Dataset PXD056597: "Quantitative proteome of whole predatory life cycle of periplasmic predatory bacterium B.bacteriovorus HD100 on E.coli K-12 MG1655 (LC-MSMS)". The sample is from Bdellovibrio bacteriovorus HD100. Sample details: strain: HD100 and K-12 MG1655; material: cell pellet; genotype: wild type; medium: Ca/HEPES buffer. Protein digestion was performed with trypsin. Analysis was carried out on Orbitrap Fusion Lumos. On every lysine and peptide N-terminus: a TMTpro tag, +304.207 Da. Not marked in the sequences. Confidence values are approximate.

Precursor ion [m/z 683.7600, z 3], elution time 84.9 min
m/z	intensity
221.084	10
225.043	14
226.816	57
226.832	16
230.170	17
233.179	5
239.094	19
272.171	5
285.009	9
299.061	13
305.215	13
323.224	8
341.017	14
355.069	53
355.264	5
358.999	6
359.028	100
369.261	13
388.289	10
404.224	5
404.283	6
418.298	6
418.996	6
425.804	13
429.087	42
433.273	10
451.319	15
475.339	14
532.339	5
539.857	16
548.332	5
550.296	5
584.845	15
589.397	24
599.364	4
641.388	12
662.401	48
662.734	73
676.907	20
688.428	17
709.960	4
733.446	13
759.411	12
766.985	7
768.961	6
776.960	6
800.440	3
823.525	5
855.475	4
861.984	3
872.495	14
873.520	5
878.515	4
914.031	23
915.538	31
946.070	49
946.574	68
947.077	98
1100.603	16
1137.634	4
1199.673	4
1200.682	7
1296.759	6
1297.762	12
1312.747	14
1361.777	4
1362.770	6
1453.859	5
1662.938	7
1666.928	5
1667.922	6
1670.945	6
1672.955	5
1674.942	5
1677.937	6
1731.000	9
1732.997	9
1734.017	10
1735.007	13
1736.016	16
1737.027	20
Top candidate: KLVEVIQNLSAAR, probable, 90%
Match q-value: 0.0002 | Species: Bdellovibrio bacteriovorus | Neutral mass: 2048.258 Da | Order taken from the database: S10-R13
Assigned peaks: 305.22 -> tag ion, 369.26 -> b1(2+), 404.22 -> y4, 425.80 -> b2(2+), 475.34 -> b3(2+), 539.86 -> b4(2+), 589.40 -> b5(2+), 709.96 -> b7(2+), 759.41 -> y7, 766.99 -> b8(2+), 823.53 -> b9(2+), 855.48 -> y8-NH3, 872.50 -> y8, 1100.60 -> y10, 1199.67 -> y11, 1312.75 -> y12